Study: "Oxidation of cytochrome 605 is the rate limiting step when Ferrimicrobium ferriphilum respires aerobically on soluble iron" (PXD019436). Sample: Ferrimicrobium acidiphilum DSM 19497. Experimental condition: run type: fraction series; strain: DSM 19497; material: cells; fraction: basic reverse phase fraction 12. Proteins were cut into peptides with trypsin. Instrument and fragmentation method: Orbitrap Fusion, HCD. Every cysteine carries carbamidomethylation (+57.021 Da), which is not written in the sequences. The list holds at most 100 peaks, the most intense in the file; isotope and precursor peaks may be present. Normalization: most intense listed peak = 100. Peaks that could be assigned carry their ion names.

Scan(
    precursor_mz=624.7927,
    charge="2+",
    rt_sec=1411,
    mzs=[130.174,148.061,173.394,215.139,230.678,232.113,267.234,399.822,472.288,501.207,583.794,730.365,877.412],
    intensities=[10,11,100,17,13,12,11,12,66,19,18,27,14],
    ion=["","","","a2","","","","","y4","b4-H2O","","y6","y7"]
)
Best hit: ELEM[Oxidation]EEPSLR
P(correct): 0.90
Runners-up: none found
Modifications: oxidation on M4
Monoisotopic mass: 1247.5704 Da
Bond coverage: 3 of 9
Peptide ends: one end was not made by the enzyme
Residues the ladder does not order: E1-E3, P7-R10